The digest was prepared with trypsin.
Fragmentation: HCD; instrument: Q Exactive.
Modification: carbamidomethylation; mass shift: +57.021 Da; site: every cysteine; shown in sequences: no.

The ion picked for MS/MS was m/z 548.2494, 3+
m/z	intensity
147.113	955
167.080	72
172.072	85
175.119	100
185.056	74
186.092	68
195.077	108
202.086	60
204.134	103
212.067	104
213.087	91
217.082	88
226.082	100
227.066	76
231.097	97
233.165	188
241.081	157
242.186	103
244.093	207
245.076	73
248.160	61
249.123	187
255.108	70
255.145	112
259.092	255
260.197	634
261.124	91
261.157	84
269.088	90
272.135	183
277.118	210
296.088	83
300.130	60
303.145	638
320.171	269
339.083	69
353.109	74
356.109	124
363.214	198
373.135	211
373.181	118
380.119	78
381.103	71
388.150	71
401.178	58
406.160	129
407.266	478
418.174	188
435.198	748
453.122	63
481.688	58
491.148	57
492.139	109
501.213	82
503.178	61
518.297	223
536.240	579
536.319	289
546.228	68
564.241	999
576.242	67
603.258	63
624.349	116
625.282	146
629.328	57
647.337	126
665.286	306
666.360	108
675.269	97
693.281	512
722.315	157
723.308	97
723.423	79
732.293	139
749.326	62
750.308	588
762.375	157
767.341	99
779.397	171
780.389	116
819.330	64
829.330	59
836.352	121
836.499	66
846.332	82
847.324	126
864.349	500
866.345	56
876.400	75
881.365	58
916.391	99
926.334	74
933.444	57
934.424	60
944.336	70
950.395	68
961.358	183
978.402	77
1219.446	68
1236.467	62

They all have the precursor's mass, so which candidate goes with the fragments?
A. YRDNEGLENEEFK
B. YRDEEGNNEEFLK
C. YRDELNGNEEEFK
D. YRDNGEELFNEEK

B.

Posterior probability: 0.99
Fragment matches: 564.241 is b4 | 147.113 is y1 | 435.198 is b3 | 303.145 is b2-NH3 | 260.197 is y2 | 750.308 is b6 | 693.281 is b5 | 864.349 is b7 | 407.266 is y3 | 665.286 is a5 | 320.171 is b2 | 259.092 is internal-EE | 518.297 is y4-H2O | 373.135 is internal-NEE | 277.118 is internal-EF | 244.093 is internal-NE | 418.174 is b3-NH3 | 233.165 is internal-FL-CO | 249.123 is internal-EF-CO | 961.358 is b8-NH3 | 272.135 is internal-RD | 779.397 is y6 | 762.375 is y6-NH3 | 722.315 is a6 | 241.081 is internal-EE-H2O | 732.293 is b6-H2O | 406.160 is internal-EEF | 647.337 is y5-H2O | 847.324 is b7-NH3 | 836.352 is a7 | 242.186 is y2-H2O | 204.134 is y3^2 | 226.082 is internal-NE-H2O | 231.097 is internal-EE-CO | 675.269 is b5-H2O | 217.082 is internal-DE-CO | 172.072 is internal-GN | 261.157 is internal-FL | 846.332 is b7-H2O | 978.402 is b8 | 227.066 is internal-DE-H2O | 876.400 is y7-NH3 | 245.076 is internal-DE | 388.150 is internal-EEF-H2O | 546.228 is b4-H2O | 950.395 is a8 | 1219.446 is b10-NH3 | 1236.467 is b10 | 401.178 is internal-RDE